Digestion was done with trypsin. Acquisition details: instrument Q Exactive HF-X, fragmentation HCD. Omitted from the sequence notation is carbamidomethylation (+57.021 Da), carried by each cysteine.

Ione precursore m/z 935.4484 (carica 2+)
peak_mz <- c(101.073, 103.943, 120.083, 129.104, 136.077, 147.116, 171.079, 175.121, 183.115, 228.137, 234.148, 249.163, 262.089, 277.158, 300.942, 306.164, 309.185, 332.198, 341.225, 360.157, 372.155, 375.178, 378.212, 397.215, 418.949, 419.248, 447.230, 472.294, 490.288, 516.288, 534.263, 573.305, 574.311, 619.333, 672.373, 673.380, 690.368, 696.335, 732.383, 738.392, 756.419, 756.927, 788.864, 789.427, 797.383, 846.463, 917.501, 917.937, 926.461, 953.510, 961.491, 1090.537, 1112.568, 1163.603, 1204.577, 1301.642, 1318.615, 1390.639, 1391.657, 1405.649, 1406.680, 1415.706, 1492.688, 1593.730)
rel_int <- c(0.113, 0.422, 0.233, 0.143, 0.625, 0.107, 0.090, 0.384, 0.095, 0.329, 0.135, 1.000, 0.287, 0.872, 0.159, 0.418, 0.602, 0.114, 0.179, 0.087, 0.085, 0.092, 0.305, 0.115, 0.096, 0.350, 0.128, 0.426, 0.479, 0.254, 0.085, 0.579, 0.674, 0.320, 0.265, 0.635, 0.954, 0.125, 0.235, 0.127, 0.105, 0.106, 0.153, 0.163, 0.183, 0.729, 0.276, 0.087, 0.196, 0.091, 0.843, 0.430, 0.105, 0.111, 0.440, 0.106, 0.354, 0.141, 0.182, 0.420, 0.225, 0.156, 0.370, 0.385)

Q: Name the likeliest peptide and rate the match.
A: YLTSSNNEN[Deamidated]GVAEAIMR
Certainty: 99%

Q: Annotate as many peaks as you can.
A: a2 at 249.163, y6 at 690.368, b2 at 277.158, y9 at 961.491, y8 at 846.463, imm(Y) at 136.077, y4 at 490.288, y11 at 1204.577, y10 at 1090.537, y13 at 1405.649, y2 at 306.164, y15 at 1593.730, y1 at 175.121, y14 at 1492.688, y12 at 1318.615, y3 at 419.248, int. GVA at 228.137, y5 at 619.333, b3 at 378.212, y15++ at 797.383, y7 at 789.427, y15-NH3++ at 788.864, b4-H2O at 447.230, b5-H2O at 534.263

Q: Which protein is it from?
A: Cof-type HAD-IIB family hydrolase (RAK27_02875, A0AAW9JQ36, Carnobacterium maltaromaticum), residues 267 to 283.

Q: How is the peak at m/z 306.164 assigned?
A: Peak m/z 306.164 -> y2: the last 2 residues (MR), charge 1+.